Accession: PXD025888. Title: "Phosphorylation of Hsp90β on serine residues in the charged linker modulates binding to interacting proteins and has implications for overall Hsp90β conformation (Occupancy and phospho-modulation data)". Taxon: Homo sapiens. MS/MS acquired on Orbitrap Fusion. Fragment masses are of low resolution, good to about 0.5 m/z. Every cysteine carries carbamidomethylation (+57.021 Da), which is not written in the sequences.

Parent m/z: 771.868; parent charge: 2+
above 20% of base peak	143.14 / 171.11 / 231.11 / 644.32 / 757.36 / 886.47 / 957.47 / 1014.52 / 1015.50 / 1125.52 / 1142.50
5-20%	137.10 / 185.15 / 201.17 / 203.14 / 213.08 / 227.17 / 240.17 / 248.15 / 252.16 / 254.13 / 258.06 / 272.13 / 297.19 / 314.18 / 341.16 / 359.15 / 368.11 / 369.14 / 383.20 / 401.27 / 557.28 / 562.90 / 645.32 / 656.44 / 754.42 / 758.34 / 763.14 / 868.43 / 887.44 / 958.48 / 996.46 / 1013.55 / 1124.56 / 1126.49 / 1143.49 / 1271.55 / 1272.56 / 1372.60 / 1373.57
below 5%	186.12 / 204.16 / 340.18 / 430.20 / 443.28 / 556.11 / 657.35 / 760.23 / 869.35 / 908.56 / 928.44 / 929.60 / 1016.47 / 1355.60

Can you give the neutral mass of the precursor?
Neutral mass = 2 × (m/z − 1.00728) = 1541.721 Da.

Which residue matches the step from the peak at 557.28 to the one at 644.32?
Taking the difference yields 87.04, in agreement with serine (S), residue mass 87.03.

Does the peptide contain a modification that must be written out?
Yes, the following: a heavy SILAC label on R14.

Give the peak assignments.
- a(2), 143.14
- b(2), 171.11
- y(1), 185.15
- b(3)-H2O, 254.13
- b(3), 272.13
- y(2)-NH3, 297.19
- y(2), 314.18
- b(4)-H2O, 383.20
- b(4), 401.27
- y(3), 443.28
- y(4), 557.28
- y(10)-H2O²⁺, 562.90
- y(5), 644.32
- y(5) isotope, 645.32
- b(7), 657.35
- y(6), 757.36
- y(6) isotope, 758.34
- y(7)-H2O, 868.43
- y(7), 886.47
- y(7) isotope, 887.44
- y(8), 957.47
- y(8) isotope, 958.48
- y(9)-H2O, 996.46
- y(9), 1014.52
- y(9) isotope, 1015.50
- y(10)-H2O, 1124.56
- y(10)-NH3, 1125.52
- y(10)-NH3 isotope, 1126.49
- y(10), 1142.50
- y(10) isotope, 1143.49
- y(11), 1271.55
- y(11) isotope, 1272.56
- y(12)-NH3, 1355.60
- y(12), 1372.60
- y(12) isotope, 1373.57

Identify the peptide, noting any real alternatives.
AVTEQGAELSNEER[+10.0083] (near certain)

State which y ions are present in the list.
y1, y2, y3, y4, y5, y6, y7, y8, y9, y10, y11 and y12.

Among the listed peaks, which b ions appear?
b2, b3, b4 and b7.

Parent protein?
14-3-3 protein theta (YWHAQ, P27348), residues 28 to 41.